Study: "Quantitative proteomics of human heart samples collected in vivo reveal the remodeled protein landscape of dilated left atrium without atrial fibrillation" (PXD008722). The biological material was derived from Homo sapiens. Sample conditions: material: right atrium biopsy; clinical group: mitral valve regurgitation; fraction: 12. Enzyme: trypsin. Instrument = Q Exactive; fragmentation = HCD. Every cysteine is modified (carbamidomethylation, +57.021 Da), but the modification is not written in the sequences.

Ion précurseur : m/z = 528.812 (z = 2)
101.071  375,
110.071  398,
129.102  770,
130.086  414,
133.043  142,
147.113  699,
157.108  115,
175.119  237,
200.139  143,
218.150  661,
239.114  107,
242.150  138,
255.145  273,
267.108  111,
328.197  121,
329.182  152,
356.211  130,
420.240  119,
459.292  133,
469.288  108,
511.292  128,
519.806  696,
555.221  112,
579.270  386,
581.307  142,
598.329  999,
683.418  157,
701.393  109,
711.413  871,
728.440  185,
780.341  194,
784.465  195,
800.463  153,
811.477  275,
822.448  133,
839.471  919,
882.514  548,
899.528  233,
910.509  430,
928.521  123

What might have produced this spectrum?
QRLAELQAK
Confidence: near certain, 99%

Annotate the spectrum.
101.071 is a1; 129.102 is y1-H2O; 130.086 is y1-NH3; 147.113 is y1; 200.139 is y2-H2O; 218.150 is y2; 242.150 is int LQ; 328.197 is y3-H2O; 329.182 is y3-NH3; 356.211 is b6 2+; 420.240 is b7 2+; 459.292 is y4; 469.288 is b4; 519.806 is precursor-H2O 2+; 581.307 is b5-NH3; 598.329 is b5; 683.418 is a6; 711.413 is b6; 811.477 is a7; 822.448 is b7-NH3; 839.471 is b7; 882.514 is a8; 910.509 is b8

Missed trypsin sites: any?
1 (after R2).

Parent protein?
Programmed cell death protein 5 (PDCD5, O14737), residues 12 to 20.

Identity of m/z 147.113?
m/z 147.113 is assigned as y1, that is, the last residue (K), charge 1+.